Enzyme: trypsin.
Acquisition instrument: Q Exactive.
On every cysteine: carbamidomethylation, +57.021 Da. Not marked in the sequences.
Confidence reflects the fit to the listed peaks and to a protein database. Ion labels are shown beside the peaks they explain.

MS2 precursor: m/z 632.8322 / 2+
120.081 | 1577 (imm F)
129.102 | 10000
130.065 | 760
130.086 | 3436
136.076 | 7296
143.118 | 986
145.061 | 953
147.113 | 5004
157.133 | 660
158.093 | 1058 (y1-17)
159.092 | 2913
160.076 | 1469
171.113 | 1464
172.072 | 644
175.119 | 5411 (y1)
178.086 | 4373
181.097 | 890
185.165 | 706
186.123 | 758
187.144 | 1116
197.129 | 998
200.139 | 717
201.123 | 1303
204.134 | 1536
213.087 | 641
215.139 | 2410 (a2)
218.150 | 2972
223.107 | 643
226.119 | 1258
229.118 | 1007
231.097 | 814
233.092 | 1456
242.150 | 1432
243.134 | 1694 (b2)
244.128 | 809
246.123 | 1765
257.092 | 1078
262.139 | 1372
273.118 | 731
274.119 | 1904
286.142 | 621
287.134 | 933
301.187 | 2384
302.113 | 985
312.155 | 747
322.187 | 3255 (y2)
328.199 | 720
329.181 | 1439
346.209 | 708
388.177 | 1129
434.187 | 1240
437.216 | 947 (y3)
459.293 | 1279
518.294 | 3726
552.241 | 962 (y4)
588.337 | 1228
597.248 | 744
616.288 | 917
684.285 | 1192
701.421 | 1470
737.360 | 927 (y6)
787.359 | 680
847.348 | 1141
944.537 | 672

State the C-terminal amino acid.
R (arginine).

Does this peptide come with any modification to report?
No reportable modification.

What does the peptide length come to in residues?
Its length is 11 residues.

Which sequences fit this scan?
ELATLGKDDFR
Reliability: secure, 99%
Runners-up: none close
Probably co-isolated: SGSWYSYGDDK (2+, m/z 632.76): b2 (145.061) | y1 (147.113) | y2 (262.139) | y4 (434.187) | y5 (597.248) | y6 (684.285) | y7 (847.348)